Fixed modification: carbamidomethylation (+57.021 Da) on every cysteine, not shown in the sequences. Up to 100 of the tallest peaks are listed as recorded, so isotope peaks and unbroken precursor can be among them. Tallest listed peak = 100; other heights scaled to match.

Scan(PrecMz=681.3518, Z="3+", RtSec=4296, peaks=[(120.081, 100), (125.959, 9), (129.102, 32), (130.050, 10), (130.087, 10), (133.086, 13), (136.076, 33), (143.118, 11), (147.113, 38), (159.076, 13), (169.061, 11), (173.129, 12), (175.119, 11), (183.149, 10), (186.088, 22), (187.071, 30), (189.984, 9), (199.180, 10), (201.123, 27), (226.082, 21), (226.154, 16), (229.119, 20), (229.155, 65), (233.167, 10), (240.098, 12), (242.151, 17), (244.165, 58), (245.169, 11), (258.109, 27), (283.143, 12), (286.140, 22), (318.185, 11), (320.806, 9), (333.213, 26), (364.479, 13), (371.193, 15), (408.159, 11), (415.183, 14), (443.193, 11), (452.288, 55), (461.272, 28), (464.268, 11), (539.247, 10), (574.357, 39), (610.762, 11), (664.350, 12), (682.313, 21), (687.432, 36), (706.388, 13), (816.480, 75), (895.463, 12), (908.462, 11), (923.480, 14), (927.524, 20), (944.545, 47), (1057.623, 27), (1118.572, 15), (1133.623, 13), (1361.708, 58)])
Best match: GQ[+0.9840]VEQANQELQELIQSVK - 90%
Error: +0.4 ppm | Backbone bonds with an ion: 11 of 17 | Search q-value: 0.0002 | Taxon: Homo sapiens | Observed mass: 2041.034 Da
Marked peaks: 129.102 [y1-H2O], 130.087 [y1-NH3], 147.113 [y1], 159.076 [a2], 169.061 [b2-H2O], 186.088 [int AN], 187.071 [b2], 201.123 [int Q[+0.9840]V-CO], 229.119 [int Q[+0.9840]V], 229.155 [y2-NH3], 240.098 [int EQ-H2O], 242.151 [int LQ], 258.109 [int EQ], 286.140 [b3], 333.213 [y3], 371.193 [int QEL], 415.183 [b4], 461.272 [y4], 574.357 [y5], 687.432 [y6], 816.480 [y7], 927.524 [y8-NH3], 944.545 [y8], 1057.623 [y9]

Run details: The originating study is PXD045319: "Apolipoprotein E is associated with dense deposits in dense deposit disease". Sampled organism(s): Homo sapiens. Conditions of this sample: material: laser-microdissected glomeruli (FFPE kidney biopsy). The proteins underwent trypsin digestion.